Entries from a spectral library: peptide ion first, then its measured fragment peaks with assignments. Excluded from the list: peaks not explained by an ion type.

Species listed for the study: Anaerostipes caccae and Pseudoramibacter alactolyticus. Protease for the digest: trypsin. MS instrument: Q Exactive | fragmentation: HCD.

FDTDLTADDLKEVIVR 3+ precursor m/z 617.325
[173.092,8] "int TA";
[175.119,23] "y_1";
[201.123,13] "int DL-CO";
[215.139,8] "int LT";
[229.118,10] "int DL";
[235.108,60] "a_2";
[263.103,73] "b_2";
[274.188,10] "y_2";
[288.119,6] "int TAD";
[302.098,6] "int ADD";
[312.156,6] "int TDL-H2O";
[314.098,17] "int DTD-H2O";
[330.168,13] "int TDL";
[332.108,20] "int DTD";
[364.151,7] "b_3";
[372.242,8] "y_6++";
[387.270,20] "y_3";
[403.147,13] "int TADD";
[428.782,20] "y_7++";
[431.214,7] "int TDLT";
[445.196,5] "int DTDL";
[461.166,10] "b_4-H2O";
[479.180,11] "b_4";
[543.809,27] "y_9++";
[579.330,40] "y_10++";
[615.383,66] "y_5";
[620.854,6] "y_11-H2O++";
[629.853,100] "y_11++";
[677.396,9] "y_12-H2O++";
[686.398,71] "y_12++";
[734.899,5] "y_13-H2O++";
[743.478,61] "y_6";
[743.907,38] "y_13++";
[785.430,11] "y_14-H2O++";
[794.432,58] "y_14++";
[842.941,21] "y_15-H2O++";
[851.947,44] "y_15++";
[856.561,38] "y_7";
[971.583,38] "y_8";
[1086.615,69] "y_9";
[1157.652,81] "y_10";
[1258.700,61] "y_11"
Estimated probability: 0.99

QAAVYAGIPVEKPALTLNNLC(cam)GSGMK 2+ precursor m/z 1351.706
[200.103,4] "b_2";
[271.140,9] "b_3";
[292.128,2] "int YAG";
[326.171,4] "int PVE";
[342.214,3] "a_4";
[353.182,7] "b_4-NH3";
[370.208,12] "b_4";
[405.212,4] "int AAVY";
[454.267,6] "int PVEK";
[479.228,5] "y_5";
[516.247,9] "b_5-NH3";
[533.273,7] "b_5";
[587.283,7] "b_6-NH3";
[604.310,5] "b_6";
[639.263,7] "y_6";
[643.318,5] "b_7-H2O";
[644.304,12] "b_7-NH3";
[661.332,12] "b_7";
[746.416,5] "b_15-NH3++";
[752.341,3] "y_7";
[756.405,3] "b_8-H2O";
[757.389,5] "b_8-NH3";
[774.415,12] "b_8";
[866.379,4] "y_8";
[964.998,11] "y_18++";
[980.431,7] "y_9";
[1093.511,3] "y_10";
[1194.551,10] "y_11";
[1216.638,2] "y_23++";
[1307.646,6] "y_12";
[1342.684,5] "prec-H2O++";
[1343.194,11] "prec-NH3++";
[1378.682,3] "y_13";
[1475.729,39] "y_14";
[1603.831,9] "y_15";
[1732.860,8] "y_16";
[1910.993,3] "y_18-H2O";
[1911.974,10] "y_18-NH3";
[1928.997,100] "y_18";
[2042.065,3] "y_19";
[2099.108,14] "y_20";
[2170.122,8] "y_21";
[2333.167,6] "y_22"
Estimated probability: 0.99

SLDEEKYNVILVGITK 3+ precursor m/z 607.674
[129.102,21] "y_1-H2O";
[130.086,4] "y_1-NH3";
[136.076,7] "Imm-Y";
[143.118,4] "int GI-CO";
[147.113,9] "y_1";
[171.112,3] "int GI";
[173.129,100] "a_2";
[185.165,4] "int VI-CO";
[199.180,6] "int IL-CO";
[201.123,25] "b_2";
[213.159,5] "int VI";
[215.139,4] "int IT";
[217.082,4] "int DE-CO";
[227.176,3] "int IL";
[230.150,4] "y_2-H2O";
[245.077,8] "int DE";
[248.161,23] "y_2";
[270.181,6] "int LVG";
[316.152,6] "b_3";
[361.245,4] "y_3";
[371.228,3] "int VGIT";
[374.119,5] "int DEE";
[377.185,3] "int YNV";
[383.267,5] "int ILVG";
[418.265,27] "y_4";
[502.216,4] "int DEEK";
[505.280,3] "int KYNV";
[517.335,26] "y_5";
[624.395,5] "y_11++";
[630.419,42] "y_6";
[680.405,4] "y_12-NH3++";
[688.916,3] "y_12++";
[743.503,28] "y_7";
[753.438,3] "y_13++";
[802.436,6] "y_14-NH3++";
[810.948,20] "y_14++";
[842.575,6] "y_8";
[865.398,6] "b_7";
[956.611,12] "y_9";
[962.413,3] "b_8-NH3";
[979.427,14] "b_8";
[1078.510,18] "b_9";
[1119.683,14] "y_10"
Estimated probability: 0.99

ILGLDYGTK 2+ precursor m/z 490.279
[74.061,3] "Imm-T";
[84.081,9] "Imm-K-NH3";
[86.097,100] "Imm-L/I";
[88.040,2] "Imm-D";
[129.102,15] "y_1-H2O";
[130.087,3] "y_1-NH3";
[136.076,13] "Imm-Y";
[143.118,13] "int LG-CO";
[147.113,5] "y_1";
[171.113,2] "int LG";
[199.180,19] "a_2";
[227.175,6] "b_2";
[248.161,3] "y_2";
[286.139,2] "int GLD";
[305.182,4] "y_3";
[468.243,6] "y_4";
[583.269,3] "y_5";
[753.378,21] "y_7";
[866.456,9] "y_8"
Estimated probability: 0.99